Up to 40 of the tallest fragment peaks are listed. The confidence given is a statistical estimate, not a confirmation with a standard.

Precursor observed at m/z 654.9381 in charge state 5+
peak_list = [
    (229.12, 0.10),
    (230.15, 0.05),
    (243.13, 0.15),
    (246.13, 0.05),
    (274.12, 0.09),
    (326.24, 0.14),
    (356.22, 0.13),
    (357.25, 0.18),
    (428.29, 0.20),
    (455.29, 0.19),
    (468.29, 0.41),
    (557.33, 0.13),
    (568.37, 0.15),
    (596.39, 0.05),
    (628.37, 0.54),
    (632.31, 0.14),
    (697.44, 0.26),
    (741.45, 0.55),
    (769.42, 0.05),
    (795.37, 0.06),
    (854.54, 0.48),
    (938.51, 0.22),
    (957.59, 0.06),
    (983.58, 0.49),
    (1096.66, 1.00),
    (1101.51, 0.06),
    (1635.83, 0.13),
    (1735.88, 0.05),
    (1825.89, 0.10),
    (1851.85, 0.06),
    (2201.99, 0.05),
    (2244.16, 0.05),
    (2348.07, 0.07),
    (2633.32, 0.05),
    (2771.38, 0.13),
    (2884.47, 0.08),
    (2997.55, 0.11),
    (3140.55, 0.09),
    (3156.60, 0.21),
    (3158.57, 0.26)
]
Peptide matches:
1) IC(cam)ILHENFTTVRPEDPFEDFITKPPVR, 90%
Molecular formula: C149H228N38O43S
Calculated monoisotopic mass: 3269.6543 Da
Precursor mass error: -0.1 ppm
Share of listed intensity explained: 18%
Backbone bonds with an ion: 8 of 26
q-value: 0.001
Protein's organism: Danio rerio
Measured neutral mass: 3269.654 Da
Order not fixed by the main ion series: I1-C2, H5-F8, T9-D15, P16-D19, F20-T22, P24-R27
Marked peaks:
468.29 y4
596.39 y5
957.59 y8
2244.16 y19
2771.38 y23
2884.47 y24
2997.55 y25
274.12 b2
1825.89 b15
3140.55 y26-NH3
246.13 a2
1635.83 precursor^2

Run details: Taxonomy: Danio rerio. Digestion enzyme: trypsin. Acquired on Q Exactive HF. The software merged each recognised isotope cluster into one peak at charge 1.